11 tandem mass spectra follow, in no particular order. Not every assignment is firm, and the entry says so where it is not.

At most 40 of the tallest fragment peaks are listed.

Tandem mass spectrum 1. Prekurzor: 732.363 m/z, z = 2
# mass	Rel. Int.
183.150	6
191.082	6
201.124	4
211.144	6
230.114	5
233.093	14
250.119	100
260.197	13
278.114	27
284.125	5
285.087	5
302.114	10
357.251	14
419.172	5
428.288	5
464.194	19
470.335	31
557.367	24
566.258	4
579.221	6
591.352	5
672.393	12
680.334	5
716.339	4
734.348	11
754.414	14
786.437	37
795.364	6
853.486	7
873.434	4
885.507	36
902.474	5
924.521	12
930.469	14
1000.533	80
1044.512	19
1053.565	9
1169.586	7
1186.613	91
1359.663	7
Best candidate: NYWDVNDSPIIK
Posterior probability: 0.99
Peak identities: 250.119 is a2+, 1186.613 is y10+, 1000.533 is y9+, 786.437 is y7+, 885.507 is y8+, 470.335 is y4+, 278.114 is b2+, 557.367 is y5+, 464.194 is b3+, 260.197 is y2+, 672.393 is y6+, 302.114 is int WD, 1169.586 is y10-NH3+, 579.221 is b4+, 211.144 is int PI, 183.150 is int PI-CO

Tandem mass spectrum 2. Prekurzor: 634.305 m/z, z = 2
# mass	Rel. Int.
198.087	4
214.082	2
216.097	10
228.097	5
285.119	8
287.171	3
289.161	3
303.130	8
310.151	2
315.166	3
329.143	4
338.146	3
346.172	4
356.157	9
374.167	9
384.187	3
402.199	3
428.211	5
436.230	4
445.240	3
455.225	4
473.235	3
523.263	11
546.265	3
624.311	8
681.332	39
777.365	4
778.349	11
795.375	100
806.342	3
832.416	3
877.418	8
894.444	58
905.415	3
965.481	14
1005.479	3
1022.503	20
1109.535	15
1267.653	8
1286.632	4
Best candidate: ASSGAVNGTSFNR
Posterior probability: 0.99
Peak identities: 795.375 is y7+, 894.444 is y8+, 681.332 is y6+, 1022.503 is y10+, 1109.535 is y11+, 965.481 is y9+, 523.263 is y4+, 778.349 is y7-NH3+, 216.097 is int SGA, 374.167 is b5+, 356.157 is b5-H2O+, 303.130 is b4+, 285.119 is b4-H2O+, 624.311 is y5+, 877.418 is y8-NH3+, 228.097 is b3-H2O+, 198.087 is int SGA-H2O, 455.225 is b6-H2O+, 777.365 is y7-H2O+, 436.230 is y3+, 346.172 is a5+, 315.166 is int SGAV, 1005.479 is y10-NH3+, 546.265 is y11-H2O++, 473.235 is b6+, 289.161 is y2+, 445.240 is a6+

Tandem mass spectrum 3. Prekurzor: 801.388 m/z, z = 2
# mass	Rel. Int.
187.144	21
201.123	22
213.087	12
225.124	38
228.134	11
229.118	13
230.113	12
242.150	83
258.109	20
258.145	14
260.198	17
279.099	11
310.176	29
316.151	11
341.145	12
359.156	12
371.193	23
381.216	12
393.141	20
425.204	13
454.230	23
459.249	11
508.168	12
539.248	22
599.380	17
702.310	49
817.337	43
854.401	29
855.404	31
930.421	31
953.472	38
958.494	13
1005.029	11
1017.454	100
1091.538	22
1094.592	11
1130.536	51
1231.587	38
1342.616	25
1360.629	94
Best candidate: IQETLSIDYNDYK
Posterior probability: 0.99
Peak identities: 1017.454 is y8+, 1360.629 is y11+, 242.150 is b2+, 1130.536 is y9+, 702.310 is y5+, 817.337 is y6+, 1231.587 is y10+, 225.124 is b2-NH3+, 930.421 is y7+, 310.176 is y2+, 1342.616 is y11-H2O+, 371.193 is b3+, 454.230 is b4-H2O+, 539.248 is y4+, 201.123 is int LS, 258.109 is int QE, 393.141 is int DYN, 425.204 is y3+, 229.118 is int ID, 359.156 is int QET, 508.168 is int DYND, 230.113 is int QE-CO, 341.145 is int QET-H2O, 316.151 is int SID, 279.099 is int DY

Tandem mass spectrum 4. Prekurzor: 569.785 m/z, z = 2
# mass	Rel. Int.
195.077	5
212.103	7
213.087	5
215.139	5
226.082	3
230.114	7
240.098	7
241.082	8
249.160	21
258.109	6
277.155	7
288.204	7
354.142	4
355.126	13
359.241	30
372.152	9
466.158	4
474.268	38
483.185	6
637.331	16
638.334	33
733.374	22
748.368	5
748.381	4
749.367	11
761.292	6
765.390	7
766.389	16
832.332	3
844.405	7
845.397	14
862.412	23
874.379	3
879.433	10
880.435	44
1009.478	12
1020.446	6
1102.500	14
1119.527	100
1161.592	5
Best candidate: YIEPSSESVK
Posterior probability: 0.60
Peak identities: 862.412 is y8+, 733.374 is y7+, 249.160 is a2+, 845.397 is y8-NH3+, 277.155 is b2+, 844.405 is y8-H2O+

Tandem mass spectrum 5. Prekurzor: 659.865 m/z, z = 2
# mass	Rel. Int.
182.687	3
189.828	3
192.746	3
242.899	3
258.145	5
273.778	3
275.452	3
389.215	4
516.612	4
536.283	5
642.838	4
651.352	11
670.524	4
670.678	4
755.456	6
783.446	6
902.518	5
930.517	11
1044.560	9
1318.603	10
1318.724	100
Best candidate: RKQEQIFNQK
Posterior probability: 0.90
Peak identities: 1318.724 is precursor+, 651.352 is precursor-NH3++, 930.517 is b7+, 1044.560 is b8+, 783.446 is b6+, 755.456 is a6+, 902.518 is a7+, 258.145 is y2-NH3+, 536.283 is y4+, 389.215 is y3+

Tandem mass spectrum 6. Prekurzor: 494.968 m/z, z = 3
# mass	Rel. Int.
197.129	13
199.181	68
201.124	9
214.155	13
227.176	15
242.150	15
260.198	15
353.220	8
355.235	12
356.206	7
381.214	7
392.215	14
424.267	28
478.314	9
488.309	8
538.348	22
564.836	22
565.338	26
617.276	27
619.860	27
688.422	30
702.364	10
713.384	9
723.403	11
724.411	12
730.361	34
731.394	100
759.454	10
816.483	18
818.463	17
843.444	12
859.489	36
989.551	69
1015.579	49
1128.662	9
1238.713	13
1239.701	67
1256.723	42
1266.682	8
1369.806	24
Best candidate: LIQLGVKPLESSAK
Posterior probability: 0.99
Peak identities: 731.394 is y7+, 199.181 is a2+, 1239.701 is y12-NH3+, 1015.579 is y10+, 1256.723 is y12+, 859.489 is y8+, 619.860 is y12-H2O++, 565.338 is y11++ iso1, 1369.806 is y13+, 564.836 is y11++, 227.176 is b2+, 242.150 is int IQ, 392.215 is y4+, 1238.713 is y12-H2O+, 214.155 is int IQ-CO, 355.235 is b3+, 1128.662 is y11+, 713.384 is y7-H2O+, 201.124 is y2-NH3+

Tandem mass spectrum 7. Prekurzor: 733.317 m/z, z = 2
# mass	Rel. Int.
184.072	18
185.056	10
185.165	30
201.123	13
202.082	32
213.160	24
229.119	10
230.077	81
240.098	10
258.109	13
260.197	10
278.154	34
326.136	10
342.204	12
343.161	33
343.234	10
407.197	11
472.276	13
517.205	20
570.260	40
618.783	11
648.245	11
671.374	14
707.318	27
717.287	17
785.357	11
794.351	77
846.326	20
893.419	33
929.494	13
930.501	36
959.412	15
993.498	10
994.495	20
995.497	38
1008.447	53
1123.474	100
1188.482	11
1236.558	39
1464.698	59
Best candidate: NDLDDVSHYEMK
Posterior probability: 0.99
Peak identities: 1123.474 is y9+, 230.077 is b2+, 794.351 is y6+, 1008.447 is y8+, 570.260 is y4+, 1236.558 is y10+, 278.154 is y2+, 893.419 is y7+, 343.161 is b3+, 202.082 is a2+, 707.318 is y5+, 517.205 is int SHYE, 201.123 is int DL-CO, 1188.482 is b10+, 407.197 is y3+, 618.783 is y10++, 326.136 is b3-NH3+, 229.119 is int DL

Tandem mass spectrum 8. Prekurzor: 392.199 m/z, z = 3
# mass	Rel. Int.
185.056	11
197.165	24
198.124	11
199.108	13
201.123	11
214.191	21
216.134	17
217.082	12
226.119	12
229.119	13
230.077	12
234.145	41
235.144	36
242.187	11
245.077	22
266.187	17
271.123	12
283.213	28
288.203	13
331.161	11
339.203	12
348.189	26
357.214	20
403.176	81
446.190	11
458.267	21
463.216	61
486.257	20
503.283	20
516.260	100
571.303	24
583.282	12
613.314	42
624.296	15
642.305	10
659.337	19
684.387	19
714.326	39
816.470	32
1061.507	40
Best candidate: LMRDPVDNSK
Posterior probability: 0.99
Peak identities: 516.260 is b4+, 403.176 is int MRD, 463.216 is y4+, 613.314 is b5+, 234.145 is y2+, 1061.507 is y9+, 348.189 is y3+, 659.337 is y6+, 216.134 is y2-H2O+, 230.077 is int DN, 201.123 is b3++, 446.190 is y4-NH3+, 331.161 is y3-NH3+, 642.305 is y6-NH3+

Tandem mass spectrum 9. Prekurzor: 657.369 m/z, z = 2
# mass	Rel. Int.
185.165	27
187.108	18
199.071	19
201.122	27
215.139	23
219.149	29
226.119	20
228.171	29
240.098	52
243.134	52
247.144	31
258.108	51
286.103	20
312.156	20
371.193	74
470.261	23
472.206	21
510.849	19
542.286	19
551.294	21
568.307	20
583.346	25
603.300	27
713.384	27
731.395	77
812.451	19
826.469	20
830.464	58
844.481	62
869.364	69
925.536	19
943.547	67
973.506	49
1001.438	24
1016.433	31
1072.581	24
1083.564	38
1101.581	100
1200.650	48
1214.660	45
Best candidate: ILNEIELDNLK
Posterior probability: 0.90
Peak identities: 731.395 is y6+, 844.481 is y7+, 1200.650 is y10+, 713.384 is y6-H2O+, 583.346 is b5+, 470.261 is b4+, 472.206 is int ELDN, 826.469 is y7-H2O+

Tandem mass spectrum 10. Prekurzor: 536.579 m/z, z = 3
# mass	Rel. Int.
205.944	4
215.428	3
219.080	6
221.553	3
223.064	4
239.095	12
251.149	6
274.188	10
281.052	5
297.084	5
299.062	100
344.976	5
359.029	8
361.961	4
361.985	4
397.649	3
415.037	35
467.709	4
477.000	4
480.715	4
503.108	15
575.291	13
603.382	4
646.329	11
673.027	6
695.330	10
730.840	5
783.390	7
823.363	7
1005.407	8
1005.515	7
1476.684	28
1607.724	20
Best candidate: MSSDKFEHASQNAR
Posterior probability: 0.90
Peak identities: 1476.684 is y13+, 1607.724 is precursor+, 575.291 is y5+, 646.329 is y6+, 695.330 is y12++, 783.390 is y7+, 219.080 is b2+

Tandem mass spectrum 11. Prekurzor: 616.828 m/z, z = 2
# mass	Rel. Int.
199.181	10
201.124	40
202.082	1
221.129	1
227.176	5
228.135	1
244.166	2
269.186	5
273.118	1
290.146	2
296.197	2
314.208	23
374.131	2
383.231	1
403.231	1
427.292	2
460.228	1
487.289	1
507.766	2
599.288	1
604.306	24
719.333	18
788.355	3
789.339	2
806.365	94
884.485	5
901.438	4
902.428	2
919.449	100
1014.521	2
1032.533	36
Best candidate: SLILSDSNIDR
Posterior probability: 0.99
Peak identities: 919.449 is y8+, 806.365 is y7+, 201.124 is b2+, 1032.533 is y9+, 604.306 is y5+, 314.208 is b3+, 719.333 is y6+, 199.181 is int LI-CO, 227.176 is int LI, 901.438 is y8-H2O+, 788.355 is y7-H2O+, 290.146 is y2+, 902.428 is y8-NH3+, 1014.521 is y9-H2O+, 427.292 is b4+, 296.197 is b3-H2O+, 789.339 is y7-NH3+, 507.766 is y9-H2O++, 273.118 is y2-NH3+, 228.135 is int NI, 403.231 is y3+, 202.082 is int SN, 460.228 is y8++

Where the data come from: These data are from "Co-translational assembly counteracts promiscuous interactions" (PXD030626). Taxonomy: Saccharomyces cerevisiae. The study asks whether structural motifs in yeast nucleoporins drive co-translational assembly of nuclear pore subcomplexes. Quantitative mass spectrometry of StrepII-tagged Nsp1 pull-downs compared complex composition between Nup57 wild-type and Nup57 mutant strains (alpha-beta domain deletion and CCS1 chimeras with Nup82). Strep-Tactin affinity pull-down eluates reduced (TCEP), alkylated (IAA), S-trap tryptic digestion, OASIS desalting; nano-LC C18 (50 cm) 90 min gradient, data-dependent HCD on Orbitrap Fusion Lumos. Digestion: trypsin. Instrument | Orbitrap Fusion Lumos. Peaks come from MaxQuant's processed lists, in which most multiply charged fragments are given as 1+.